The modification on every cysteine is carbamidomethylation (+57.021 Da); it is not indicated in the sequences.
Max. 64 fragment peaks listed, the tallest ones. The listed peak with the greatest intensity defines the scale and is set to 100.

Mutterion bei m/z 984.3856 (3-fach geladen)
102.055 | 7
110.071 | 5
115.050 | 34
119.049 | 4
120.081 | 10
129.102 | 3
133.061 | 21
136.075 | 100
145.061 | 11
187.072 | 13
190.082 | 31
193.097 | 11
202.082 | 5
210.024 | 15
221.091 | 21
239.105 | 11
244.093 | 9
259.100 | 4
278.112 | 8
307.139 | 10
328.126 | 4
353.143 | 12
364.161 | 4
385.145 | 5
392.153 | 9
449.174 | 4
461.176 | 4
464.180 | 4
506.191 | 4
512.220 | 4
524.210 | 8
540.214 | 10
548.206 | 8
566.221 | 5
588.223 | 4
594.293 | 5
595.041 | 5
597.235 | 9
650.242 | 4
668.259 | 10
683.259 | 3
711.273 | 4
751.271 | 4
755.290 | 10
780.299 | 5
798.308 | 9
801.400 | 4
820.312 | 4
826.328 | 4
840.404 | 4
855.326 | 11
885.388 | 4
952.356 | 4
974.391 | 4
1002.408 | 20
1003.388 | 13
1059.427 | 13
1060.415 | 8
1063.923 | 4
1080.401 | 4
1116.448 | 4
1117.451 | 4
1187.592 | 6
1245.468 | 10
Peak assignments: 133.061 = y2 +GG | 190.082 = y3 +G | 353.143 = y4 +Y | 524.210 = y7 +GGG | 668.259 = y9 +GS | 755.290 = y10 +S | 826.328 = y11 +A | 115.050 = b2 +GG | 202.082 = b3 +S | 259.100 = b4 +G | 540.214 = b7 +GSH | 597.235 = b8 +G | 711.273 = b10 +GG | 798.308 = b11 +S | 855.326 = b12 +G | 1002.408 = b13 +F | 1059.427 = b14 +G | 1116.448 = b15 +G | 1245.468 = b16 +E | 650.242 = y9-H2O | 385.145 = b6-H2O | 780.299 = b11-H2O | 512.220 = a7 | 145.061 = int GS | 187.072 = int GE | 193.097 = int YG-CO | 221.091 = int YG | 244.093 = int GGE | 278.112 = int YGG | 102.055 = E immonium | 110.071 = H immonium | 120.081 = F immonium | 136.075 = Y immonium | 1117.451 = b15 M+1
Candidates, best first:
  GGSGGSHGGGSGFGGESGGSYGGGEEASGSGGGYGGG [0.99]
Molecular formula: C116H163N39O53
Precursor mass error: +3.1 ppm
Protein: Keratin, type I cytoskeletal 9 (KRT9, P35527)
Residues: 580-616
Precursor neutral mass: 2950.135 Da
Residues whose order the peaks leave open: G5-H7, S17-E26, G29-S30

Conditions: The specimen is from Homo sapiens. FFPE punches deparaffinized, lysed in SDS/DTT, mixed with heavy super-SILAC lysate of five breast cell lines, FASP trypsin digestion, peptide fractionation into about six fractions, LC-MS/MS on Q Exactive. Conditions of this sample: material: breast tumour tissue (FFPE) spiked with super-SILAC mix. Acquired with HCD fragmentation.